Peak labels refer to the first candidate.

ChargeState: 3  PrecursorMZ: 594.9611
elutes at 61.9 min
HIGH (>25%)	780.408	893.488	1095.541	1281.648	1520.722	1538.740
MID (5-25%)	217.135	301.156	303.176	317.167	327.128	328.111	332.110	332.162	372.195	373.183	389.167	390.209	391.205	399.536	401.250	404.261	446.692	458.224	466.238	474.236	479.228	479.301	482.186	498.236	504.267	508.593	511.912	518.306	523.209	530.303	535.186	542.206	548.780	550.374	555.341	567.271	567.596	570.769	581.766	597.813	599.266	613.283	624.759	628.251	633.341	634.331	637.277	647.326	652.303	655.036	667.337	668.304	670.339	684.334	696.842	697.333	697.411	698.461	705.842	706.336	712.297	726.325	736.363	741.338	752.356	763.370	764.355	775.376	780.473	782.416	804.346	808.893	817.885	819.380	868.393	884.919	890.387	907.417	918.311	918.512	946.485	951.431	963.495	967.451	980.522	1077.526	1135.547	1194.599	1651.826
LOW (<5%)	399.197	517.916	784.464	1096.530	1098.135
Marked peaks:
- y3, 404.261
- y4, 518.306
- y5, 633.341
- y5++, 317.167
- y6, 780.408
- y7, 893.488
- y8, 980.522
- y9, 1095.541
- y10, 1194.599
- y10++, 597.813
- y11, 1281.648
- y12++, 705.842
- y13, 1538.740
- y14, 1651.826
- b8, 890.387
- y6-NH3, 763.370
- y8-NH3, 963.495
- y9-H2O, 1077.526
- y12-H2O++, 696.842
- y12-NH3++, 697.333
- y13-H2O, 1520.722
- a2, 217.135
- internal-SVDS, 389.167
- internal-LQES, 458.224
Potential peptides: {"MLQESVDSLFDNTRK": "99%"}
Modifications: none
Calculated monoisotopic mass: 1781.8618 Da
Matched intensity: 49%
Backbone bonds with an ion: 12 of 14
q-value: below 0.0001
Protein: DNA-directed RNA polymerase subunit beta' (rpoC, A5FIJ4)
Position in protein: 319-333
Protein's organism: Flavobacterium johnsoniae
Observed mass: 1781.861 Da

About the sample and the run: The sample material stems from Flavobacterium johnsoniae. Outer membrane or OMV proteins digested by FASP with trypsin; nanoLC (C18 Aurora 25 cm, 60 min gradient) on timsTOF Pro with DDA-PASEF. Recorded for this sample: medium: CYE medium. The peptides result from digestion with trypsin. Instrument | timsTOF Pro.